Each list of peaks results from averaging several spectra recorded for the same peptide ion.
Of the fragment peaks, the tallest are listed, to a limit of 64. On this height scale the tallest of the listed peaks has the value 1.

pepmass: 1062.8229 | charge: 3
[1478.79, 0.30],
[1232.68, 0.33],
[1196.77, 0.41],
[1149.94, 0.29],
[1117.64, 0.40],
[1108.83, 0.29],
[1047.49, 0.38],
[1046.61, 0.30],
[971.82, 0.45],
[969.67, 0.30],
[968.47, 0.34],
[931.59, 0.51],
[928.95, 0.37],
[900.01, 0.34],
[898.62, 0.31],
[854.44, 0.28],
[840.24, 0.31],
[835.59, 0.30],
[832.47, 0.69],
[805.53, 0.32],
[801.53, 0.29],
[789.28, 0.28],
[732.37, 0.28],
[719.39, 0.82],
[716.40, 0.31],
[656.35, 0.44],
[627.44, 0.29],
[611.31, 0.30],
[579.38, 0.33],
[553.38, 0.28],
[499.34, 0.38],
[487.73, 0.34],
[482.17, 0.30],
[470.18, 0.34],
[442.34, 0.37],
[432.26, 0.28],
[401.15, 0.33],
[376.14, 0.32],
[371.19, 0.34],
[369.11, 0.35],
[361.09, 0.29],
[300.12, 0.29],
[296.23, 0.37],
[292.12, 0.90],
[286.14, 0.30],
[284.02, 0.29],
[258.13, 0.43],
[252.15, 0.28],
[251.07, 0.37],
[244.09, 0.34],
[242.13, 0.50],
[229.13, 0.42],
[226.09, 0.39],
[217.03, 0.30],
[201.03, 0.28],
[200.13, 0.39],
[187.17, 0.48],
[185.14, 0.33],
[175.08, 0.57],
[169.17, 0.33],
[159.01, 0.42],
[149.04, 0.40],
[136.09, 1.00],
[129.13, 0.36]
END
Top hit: MC[Carbamidomethyl]YSNFNDIIHSIIDMDADVITIENSR (prob. 90%)
Mods: carbamidomethylation on C2; Chemical formula: C135H212N36O47S3; Cleavages seen: 11 of 26; Residues whose order the peaks leave open: M1-C2, Y3-N5, F6-I14, D15-M16, T22-E24, N25-S26
Peaks accounted for: {"136.09": "Y immonium", "292.12": "b2", "719.39": "y6", "832.47": "y7", "175.08": "y1", "931.59": "y8", "656.35": "b5", "1117.64": "y10", "1232.68": "y11", "376.14": "y3", "1478.79": "y13", "1046.61": "y9"}

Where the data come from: organism=Zea mays. These are HCD spectra. MS2 resolution: low (0.5 m/z tolerance).